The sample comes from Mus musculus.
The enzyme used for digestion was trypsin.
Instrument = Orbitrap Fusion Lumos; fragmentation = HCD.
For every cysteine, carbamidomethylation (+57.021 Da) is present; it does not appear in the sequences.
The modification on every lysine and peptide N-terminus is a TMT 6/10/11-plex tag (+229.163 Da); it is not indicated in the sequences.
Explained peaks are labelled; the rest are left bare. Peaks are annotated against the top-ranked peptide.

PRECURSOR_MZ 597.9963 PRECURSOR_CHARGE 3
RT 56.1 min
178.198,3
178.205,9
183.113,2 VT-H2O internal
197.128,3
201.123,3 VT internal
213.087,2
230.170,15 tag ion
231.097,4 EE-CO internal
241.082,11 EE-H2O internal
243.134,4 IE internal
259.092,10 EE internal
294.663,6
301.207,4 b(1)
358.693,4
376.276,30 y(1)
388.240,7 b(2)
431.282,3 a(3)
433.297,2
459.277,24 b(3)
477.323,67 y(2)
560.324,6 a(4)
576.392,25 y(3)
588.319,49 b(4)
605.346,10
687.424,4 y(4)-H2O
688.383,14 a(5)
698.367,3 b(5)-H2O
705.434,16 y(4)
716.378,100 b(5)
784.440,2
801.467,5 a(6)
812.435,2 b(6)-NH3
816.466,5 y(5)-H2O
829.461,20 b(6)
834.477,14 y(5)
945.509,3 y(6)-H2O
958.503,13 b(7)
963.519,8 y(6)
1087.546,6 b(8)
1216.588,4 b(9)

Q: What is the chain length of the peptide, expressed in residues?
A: Length: 12 residues.

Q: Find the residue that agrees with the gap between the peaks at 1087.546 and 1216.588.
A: Taking the difference yields 129.042, in agreement with glutamate (E), residue mass 129.043.

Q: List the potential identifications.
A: {"ASAEQIEEEVTK": "confident"}